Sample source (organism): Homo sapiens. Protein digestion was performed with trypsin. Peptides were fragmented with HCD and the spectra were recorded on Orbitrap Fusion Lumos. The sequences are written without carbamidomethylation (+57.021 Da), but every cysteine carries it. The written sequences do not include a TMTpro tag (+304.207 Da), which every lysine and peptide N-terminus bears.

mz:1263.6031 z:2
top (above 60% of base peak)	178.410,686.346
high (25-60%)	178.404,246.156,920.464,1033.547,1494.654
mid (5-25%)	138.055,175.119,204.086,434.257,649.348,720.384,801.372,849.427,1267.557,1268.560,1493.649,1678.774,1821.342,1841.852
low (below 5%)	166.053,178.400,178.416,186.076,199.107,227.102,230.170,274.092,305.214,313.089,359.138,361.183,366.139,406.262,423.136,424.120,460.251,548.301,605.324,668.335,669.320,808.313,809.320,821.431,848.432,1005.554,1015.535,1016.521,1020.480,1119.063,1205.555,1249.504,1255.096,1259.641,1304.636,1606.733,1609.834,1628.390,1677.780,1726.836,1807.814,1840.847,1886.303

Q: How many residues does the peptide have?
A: Its length is 20 residues.

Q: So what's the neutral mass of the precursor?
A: Take the m/z, subtract 1.00728, multiply what remains by 2, and you get 2525.192 Da.

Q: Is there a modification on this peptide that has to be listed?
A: Modifications to report: none.

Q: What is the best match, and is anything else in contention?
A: ENTAEALPEGFFDDPEVDAR, probability 0.99

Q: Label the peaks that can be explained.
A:
686.346: y6
246.156: y2
920.464: b6
1033.547: b7
849.427: b5
1493.649: y13
801.372: y7
434.257: b1
720.384: b4
1268.560: y11 iso1
1841.852: b14 iso1
175.119: y1
649.348: b3
1267.557: y11
1840.847: b14
460.251: y4
548.301: b2
1005.554: a7
1606.733: y14
227.102: int. PE
821.431: a5
1255.096: precursor-NH3++
361.183: y3
305.214: cleaved tag
1015.535: b7-H2O
1677.780: y15
1016.521: b7-NH3
199.107: int. PE-CO
1259.641: b9
406.262: a1
669.320: y6-NH3
668.335: y6-H2O

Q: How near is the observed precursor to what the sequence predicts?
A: The calculated m/z equals 1263.6014; accordingly, the error equals +1.3 ppm.

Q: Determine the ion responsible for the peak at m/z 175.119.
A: m/z 175.119 is due to y1, that is, the last residue (R), charge 1+.